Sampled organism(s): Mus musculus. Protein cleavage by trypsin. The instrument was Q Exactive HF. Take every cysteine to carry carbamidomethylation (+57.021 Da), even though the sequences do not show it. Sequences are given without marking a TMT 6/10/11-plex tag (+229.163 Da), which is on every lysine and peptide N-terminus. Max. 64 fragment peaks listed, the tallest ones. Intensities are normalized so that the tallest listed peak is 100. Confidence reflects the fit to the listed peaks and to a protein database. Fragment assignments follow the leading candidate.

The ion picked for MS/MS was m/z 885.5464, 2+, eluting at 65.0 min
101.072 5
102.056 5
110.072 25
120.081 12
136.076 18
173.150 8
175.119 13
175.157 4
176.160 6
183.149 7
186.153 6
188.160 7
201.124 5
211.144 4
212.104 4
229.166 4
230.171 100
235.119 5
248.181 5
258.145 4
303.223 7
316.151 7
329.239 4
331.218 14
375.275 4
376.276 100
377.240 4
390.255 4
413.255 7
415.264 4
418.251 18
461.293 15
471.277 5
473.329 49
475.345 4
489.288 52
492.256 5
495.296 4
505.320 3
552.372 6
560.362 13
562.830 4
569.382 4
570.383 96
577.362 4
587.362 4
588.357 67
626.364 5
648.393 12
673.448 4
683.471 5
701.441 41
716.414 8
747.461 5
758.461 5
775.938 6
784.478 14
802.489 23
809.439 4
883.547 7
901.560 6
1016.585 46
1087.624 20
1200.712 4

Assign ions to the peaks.
376.276,y1
473.329,y2
570.383,y3
683.471,y4
331.218,b1
418.251,b2
489.288,b3
588.357,b4
701.441,b5
802.489,b6
901.560,b7
1016.585,b8
1087.624,b9
1200.712,b10
552.372,y3-H2O
471.277,b3-H2O
784.478,b6-H2O
883.547,b7-H2O
303.223,a1
390.255,a2
461.293,a3
560.362,a4
673.448,a5
183.149,int LP-CO
201.124,int TV
211.144,int LP
258.145,int SAV
316.151,int TVD
230.171,intact tag

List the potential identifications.
TSAVLTVDALPPK
Confidence in the match: confident
Also possible: n/a